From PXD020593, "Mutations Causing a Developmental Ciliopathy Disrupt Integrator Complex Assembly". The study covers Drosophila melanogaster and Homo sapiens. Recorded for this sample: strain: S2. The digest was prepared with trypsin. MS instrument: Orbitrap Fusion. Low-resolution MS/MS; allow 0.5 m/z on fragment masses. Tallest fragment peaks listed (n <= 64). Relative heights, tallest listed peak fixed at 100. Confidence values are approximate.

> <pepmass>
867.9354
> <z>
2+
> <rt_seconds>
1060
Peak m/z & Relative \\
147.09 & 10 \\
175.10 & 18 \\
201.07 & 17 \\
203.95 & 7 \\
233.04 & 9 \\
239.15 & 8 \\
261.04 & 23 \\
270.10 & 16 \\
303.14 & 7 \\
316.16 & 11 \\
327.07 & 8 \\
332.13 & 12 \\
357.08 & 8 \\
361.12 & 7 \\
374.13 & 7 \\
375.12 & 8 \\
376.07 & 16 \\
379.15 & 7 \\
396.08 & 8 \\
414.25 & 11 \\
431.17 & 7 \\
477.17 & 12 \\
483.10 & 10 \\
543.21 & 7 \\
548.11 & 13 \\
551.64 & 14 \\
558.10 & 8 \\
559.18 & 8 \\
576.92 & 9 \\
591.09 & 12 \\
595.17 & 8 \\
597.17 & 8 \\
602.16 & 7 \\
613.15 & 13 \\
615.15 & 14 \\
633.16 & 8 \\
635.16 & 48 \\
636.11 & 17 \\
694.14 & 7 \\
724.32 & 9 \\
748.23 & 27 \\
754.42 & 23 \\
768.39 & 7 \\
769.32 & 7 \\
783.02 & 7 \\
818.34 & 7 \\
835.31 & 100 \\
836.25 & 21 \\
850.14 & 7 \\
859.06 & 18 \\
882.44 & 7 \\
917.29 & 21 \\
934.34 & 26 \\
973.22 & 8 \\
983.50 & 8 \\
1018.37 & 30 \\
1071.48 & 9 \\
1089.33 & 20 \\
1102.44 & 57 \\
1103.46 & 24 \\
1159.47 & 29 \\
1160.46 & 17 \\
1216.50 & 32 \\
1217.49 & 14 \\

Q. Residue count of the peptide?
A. Length: 19 residues.

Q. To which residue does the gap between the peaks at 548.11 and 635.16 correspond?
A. The gap amounts to 87.05; the matching residue is serine (S) at residue mass 87.03.

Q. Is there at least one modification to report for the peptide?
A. No, there is none to report.

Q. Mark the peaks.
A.
- 376.07: y3+ +NSR
- 477.17: y4+ +T
- 548.11: y5+ +A
- 635.16: y6+ +S
- 748.23: y7+ +I
- 835.31: y8+ +S
- 934.34: y9+ +V
- 1102.44: y11+ +PA
- 551.64: y11++
- 1159.47: y12+ +G
- 1216.50: y13+ +G
- 724.32: y16++ +SGS
- 375.12: b4+
- 633.16: b8+
- 818.34: y8-NH3+
- 270.10: b3-H2O+
- 357.08: b4-H2O+
- 558.10: b7-H2O+
- 615.15: b8-H2O+
- 882.44: b11-H2O+
- 147.09: a2+
- 175.10: y1+ or b2+
- 859.06: precursor-H2O++
- 636.11: y6+ isotope
- 836.25: y8+ isotope
- 1103.46: y11+ isotope
- 1160.46: y12+ isotope
- 1217.49: y13+ isotope

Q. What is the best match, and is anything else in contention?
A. SSLSGSGGPAVSISATNSR, firm

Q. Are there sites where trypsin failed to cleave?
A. None present.